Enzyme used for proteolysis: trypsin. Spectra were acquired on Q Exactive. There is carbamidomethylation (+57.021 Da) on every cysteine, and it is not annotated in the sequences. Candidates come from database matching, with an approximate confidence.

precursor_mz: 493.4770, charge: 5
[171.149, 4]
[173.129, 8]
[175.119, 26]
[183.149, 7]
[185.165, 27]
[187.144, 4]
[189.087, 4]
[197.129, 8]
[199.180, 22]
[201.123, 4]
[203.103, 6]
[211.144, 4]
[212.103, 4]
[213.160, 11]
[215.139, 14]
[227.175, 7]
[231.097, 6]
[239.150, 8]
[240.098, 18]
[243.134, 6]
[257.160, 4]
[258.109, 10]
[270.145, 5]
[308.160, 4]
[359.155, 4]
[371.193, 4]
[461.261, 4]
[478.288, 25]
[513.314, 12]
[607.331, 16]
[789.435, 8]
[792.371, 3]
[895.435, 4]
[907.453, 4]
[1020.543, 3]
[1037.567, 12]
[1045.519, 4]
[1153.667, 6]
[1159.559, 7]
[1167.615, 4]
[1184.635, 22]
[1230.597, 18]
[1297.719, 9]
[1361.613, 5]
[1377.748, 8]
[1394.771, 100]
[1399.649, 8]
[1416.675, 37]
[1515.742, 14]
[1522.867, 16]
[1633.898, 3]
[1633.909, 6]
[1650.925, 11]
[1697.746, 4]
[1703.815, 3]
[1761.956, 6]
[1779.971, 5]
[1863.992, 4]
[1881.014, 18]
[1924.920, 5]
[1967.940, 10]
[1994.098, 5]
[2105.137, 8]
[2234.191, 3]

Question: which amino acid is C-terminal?
R (arginine).

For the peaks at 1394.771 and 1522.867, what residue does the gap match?
The difference is 128.096, which corresponds to lysine (K), residue mass 128.095.

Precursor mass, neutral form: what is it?
Computed: 2462.349 Da. Method: (m/z − 1.00728) × 5.

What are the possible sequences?
VLEQLTEQKPIFGKCRFTIR
Confidence in the match: 0.99

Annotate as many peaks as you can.
1394.77 [y11] | 185.17 [a2] | 175.12 [y1] | 1184.64 [y9] | 1881.01 [y15] | 240.10 [int EQ-H2O] | 1522.87 [y12] | 215.14 [int LT] | 1037.57 [y8] | 1650.93 [y13] | 213.16 [b2] | 258.11 [int EQ] | 1297.72 [y10] | 2105.14 [y17-NH3] | 197.13 [int LT-H2O] | 1377.75 [y11-NH3] | 183.15 [int PI-CO] | 1761.96 [y14-H2O] | 203.10 [int TE-CO] | 243.13 [int LE] | 231.10 [int TE] | 1994.10 [y16] | 1779.97 [y14] | 371.19 [int LEQ] | 1167.62 [y9-NH3] | 257.16 [int QK] | 211.14 [int PI] | 1863.99 [y15-NH3] | 359.16 [int TEQ] | 187.14 [int LT-CO] | 2234.19 [y18-NH3] | 1020.54 [y8-NH3] | 1633.90 [y13-NH3]

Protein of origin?
60S ribosomal protein L11a, putative (PF3D7_0719600, Q8IBQ6), residues 36 to 55.

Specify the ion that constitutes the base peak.
The peak at m/z 1394.771 is the ion y11, which here means the last 11 residues (PIFGKCRFTIR), charge 1+.